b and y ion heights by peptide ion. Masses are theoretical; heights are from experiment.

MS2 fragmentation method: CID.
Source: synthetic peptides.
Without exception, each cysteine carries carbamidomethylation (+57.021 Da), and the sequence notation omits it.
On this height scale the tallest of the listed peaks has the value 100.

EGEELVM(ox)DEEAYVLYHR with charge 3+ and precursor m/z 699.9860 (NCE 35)
238.124  1 [y3^2]; 312.178  1 [y2]; 316.114  1 [b3]; 425.732  1 [y6^2]; 445.157  1 [b4];
461.251  1 [y7^2]; 475.241  2 [y3]; 525.772  1 [y8^2]; 558.241  2 [b5]; 588.325  5 [y4];
590.293  3 [y9^2]; 647.807  13 [y10^2]; 657.309  3 [b6]; 721.324  87 [y11^2]; 770.859  100 [y12^2];
804.344  1 [b7]; 827.401  32 [y13^2]; 850.457  2 [y6]; 891.922  19 [y14^2]; 919.371  1 [b8];
921.494  1 [y7]; 956.443  4 [y15^2]; 962.419  1 [b16^2]; 984.954  1 [y16^2]; 1048.414  1 [b9];
1050.537  1 [y8]; 1177.457  1 [b10]; 1179.579  1 [y9]; 1248.494  1 [b11]; 1294.606  1 [y10];
1411.557  1 [b12]; 1510.625  1 [b13]; 1786.773  1 [b15]

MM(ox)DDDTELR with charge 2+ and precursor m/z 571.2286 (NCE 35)
175.119  4 [y1]; 279.083  18 [b2]; 288.203  22 [y2]; 317.164  1 [y5^2]; 394.110  11 [b3];
417.246  9 [y3]; 432.191  1 [y7^2]; 505.708  9 [y8^2]; 509.137  8 [b4]; 518.293  22 [y4];
624.164  13 [b5]; 633.320  16 [y5]; 725.212  2 [b6]; 748.347  40 [y6]; 854.254  10 [b7];
863.374  100 [y7]; 967.338  4 [b8]; 1010.410  3 [y8]

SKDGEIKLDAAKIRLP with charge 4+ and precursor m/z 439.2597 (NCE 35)
166.084  1 [b3^2]; 209.483  1 [y5^3]; 216.134  3 [b2]; 229.155  1 [y2]; 233.162  1 [y6^3];
249.674  2 [y4^2]; 253.473  1 [b7^3]; 256.841  1 [y7^3]; 259.116  1 [b5^2]; 291.168  1 [b8^3];
295.184  1 [y8^3]; 313.721  7 [y5^2]; 329.510  1 [b9^3]; 331.161  3 [b3]; 332.878  1 [y9^3];
349.240  2 [y6^2]; 353.189  1 [b10^3]; 375.577  3 [y10^3]; 376.868  1 [b11^3]; 384.758  28 [y7^2];
385.256  22 [y3]; 388.183  1 [b4]; 413.271  100 [y11^3]; 419.566  2 [b12^3]; 442.272  1 [y8^2];
456.285  2 [y12^3]; 457.261  1 [b13^3]; 475.293  25 [y13^3]; 493.761  16 [b9^2]; 498.340  37 [y4];
498.814  37 [y9^2]; 509.295  3 [b14^3]; 513.635  77 [y14^3]; 517.225  13 [b5]; 529.280  3 [b10^2];
546.989  3 [b15^3]; 556.333  12 [y15^3]; 562.861  17 [y10^2]; 564.798  3 [b11^2]; 619.403  5 [y11^2];
626.435  4 [y5]; 628.846  3 [b12^2]; 630.309  8 [b6]; 685.388  1 [b13^2]; 697.472  1 [y6];
712.435  1 [y13^2]; 758.404  1 [b7]; 763.438  1 [b14^2]; 768.509  1 [y7]; 769.949  1 [y14^2];
871.488  1 [b8]; 883.536  1 [y8]; 986.515  1 [b9]; 996.620  1 [y9]; 1128.589  1 [b11]

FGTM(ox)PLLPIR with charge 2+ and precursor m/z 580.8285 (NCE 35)
175.119  3 [y1]; 205.097  1 [b2]; 288.203  5 [y2]; 306.145  6 [b3]; 306.216  6 [y5^2];
354.742  3 [y6^2]; 385.256  56 [y3]; 428.260  14 [y7^2]; 453.180  29 [b4]; 478.784  14 [y8^2];
498.340  20 [y4]; 507.294  2 [y9^2]; 550.233  11 [b5]; 611.424  4 [y5]; 663.317  7 [b6];
708.477  100 [y6]; 776.401  27 [b7]; 855.512  5 [y7]; 873.454  1 [b8]; 956.560  1 [y8];
986.538  4 [b9]; 1013.581  3 [y9]

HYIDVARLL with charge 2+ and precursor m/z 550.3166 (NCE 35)
245.186  2 [y2]; 286.200  1 [y5^2]; 301.130  60 [b2]; 343.713  1 [y6^2]; 350.177  1 [b6^2];
400.255  1 [y7^2]; 401.287  3 [y3]; 414.214  8 [b3]; 428.227  15 [b7^2]; 472.324  8 [y4];
481.787  1 [y8^2]; 484.769  17 [b8^2]; 529.241  13 [b4]; 571.393  28 [y5]; 628.309  4 [b5];
686.420  35 [y6]; 699.346  2 [b6]; 799.504  100 [y7]; 855.447  2 [b7]; 962.567  33 [y8];
968.531  1 [b8]

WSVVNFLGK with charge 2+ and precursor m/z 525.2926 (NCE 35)
204.134  16 [y2]; 274.119  28 [b2]; 317.218  6 [y3]; 339.203  1 [y6^2]; 373.187  8 [b3];
388.737  4 [y7^2]; 464.287  12 [y4]; 472.255  11 [b4]; 578.330  30 [y5]; 586.298  3 [b5];
677.398  64 [y6]; 733.367  1 [b6]; 776.466  100 [y7]; 846.451  7 [b7]; 863.499  26 [y8];
903.472  2 [b8]

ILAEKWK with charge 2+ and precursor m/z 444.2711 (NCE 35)
147.113  1 [y1]; 227.175  22 [b2]; 298.213  3 [b3]; 331.187  7 [y5^2]; 333.192  5 [y2];
387.729  15 [y6^2]; 427.255  3 [b4]; 461.287  5 [y3]; 555.350  1 [b5]; 590.330  8 [y4];
661.367  100 [y5]; 741.429  3 [b6]; 774.451  11 [y6]

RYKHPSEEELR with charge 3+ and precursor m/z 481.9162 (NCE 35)
175.119  8 [y1]; 209.126  1 [y3^2]; 288.203  42 [y2]; 293.166  2 [b4^2]; 320.172  2 [b2];
338.169  2 [y5^2]; 341.693  4 [b5^2]; 381.685  1 [y6^2]; 385.209  8 [b6^2]; 417.246  7 [y3];
430.211  100 [y7^2]; 448.267  18 [b3]; 449.730  18 [b7^2]; 498.741  8 [y8^2]; 514.251  5 [b8^2];
546.288  9 [y4]; 578.773  35 [b9^2]; 585.326  62 [b4]; 635.315  7 [b10^2]; 644.320  5 [y10^2];
675.331  15 [y5]; 682.378  1 [b5]; 762.363  15 [y6]; 769.410  1 [b6]; 859.416  12 [y7];
898.453  1 [b7]; 996.474  1 [y8]; 1027.496  1 [b8]; 1156.538  1 [b9]

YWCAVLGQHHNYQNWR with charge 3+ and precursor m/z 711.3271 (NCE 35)
238.124  1 [y3^2]; 302.154  1 [y4^2]; 350.150  10 [b2]; 361.198  1 [y2]; 440.707  1 [y6^2];
475.241  1 [y3]; 509.236  2 [y7^2]; 510.181  7 [b3]; 558.258  1 [b9^2]; 577.766  5 [y8^2];
581.218  5 [b4]; 603.300  3 [y4]; 626.788  3 [b10^2]; 641.795  2 [y9^2]; 670.306  20 [y10^2];
680.286  7 [b5]; 683.809  6 [b11^2]; 726.848  22 [y11^2]; 765.341  2 [b12^2]; 766.363  2 [y5];
776.382  17 [y12^2]; 793.370  3 [b6]; 811.900  34 [y13^2]; 829.370  1 [b13^2]; 850.392  1 [b7];
880.406  3 [y6]; 886.392  1 [b14^2]; 891.916  100 [y14^2]; 978.450  2 [b8]; 979.431  2 [b15^2];
984.955  4 [y15^2]; 1017.465  2 [y7]; 1115.509  1 [b9]; 1154.524  1 [y8]; 1252.568  1 [b10];
1339.604  1 [y10]